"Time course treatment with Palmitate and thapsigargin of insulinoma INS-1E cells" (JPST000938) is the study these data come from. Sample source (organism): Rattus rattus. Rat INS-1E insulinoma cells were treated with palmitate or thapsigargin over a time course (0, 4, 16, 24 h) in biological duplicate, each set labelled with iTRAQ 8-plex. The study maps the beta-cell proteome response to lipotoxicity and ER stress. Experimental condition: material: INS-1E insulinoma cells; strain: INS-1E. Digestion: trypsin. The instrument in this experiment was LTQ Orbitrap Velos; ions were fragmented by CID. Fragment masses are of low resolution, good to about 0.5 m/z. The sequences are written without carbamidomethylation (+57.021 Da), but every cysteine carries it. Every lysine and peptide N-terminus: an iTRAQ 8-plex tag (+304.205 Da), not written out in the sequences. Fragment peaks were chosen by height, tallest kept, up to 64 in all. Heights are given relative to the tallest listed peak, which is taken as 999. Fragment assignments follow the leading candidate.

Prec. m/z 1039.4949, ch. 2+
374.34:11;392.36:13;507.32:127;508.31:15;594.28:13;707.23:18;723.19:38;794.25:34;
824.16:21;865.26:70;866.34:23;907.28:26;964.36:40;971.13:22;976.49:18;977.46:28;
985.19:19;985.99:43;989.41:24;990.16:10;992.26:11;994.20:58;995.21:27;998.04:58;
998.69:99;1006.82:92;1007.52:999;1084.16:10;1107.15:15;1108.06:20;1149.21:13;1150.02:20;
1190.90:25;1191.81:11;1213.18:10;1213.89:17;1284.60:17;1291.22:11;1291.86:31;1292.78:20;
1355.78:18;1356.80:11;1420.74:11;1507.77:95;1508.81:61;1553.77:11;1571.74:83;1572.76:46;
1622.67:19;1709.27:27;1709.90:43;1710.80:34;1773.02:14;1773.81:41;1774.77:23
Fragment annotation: 707.23 y7 | 794.25 y8 +S | 865.26 y9 +A | 994.20 y10 +E | 1571.74 y15 | 507.32 b2 +SD | 723.19 b4 +SE | 824.16 b5 +T | 971.13 b6 +M[Oxidation] | 977.46 y10-17 | 508.31 b2+i | 866.34 y9+i | 995.21 y10+i | 1572.76 y15+i
Assignment: SDSETM[Oxidation]IEASSSSVATR (prob. 99%)
PTMs: oxidation on M6 | Elemental formula: C75[13C]7H140N23[15N]O36S | Precursor error: -1.7 ppm | Explained intensity: 22% | Bonds covered: 8 of 16 | Protein match: DNA (cytosine-5)-methyltransferase 1 (Dnmt1, Q9Z330) | Protein positions: 140-156 | Neutral mass: 2076.975 Da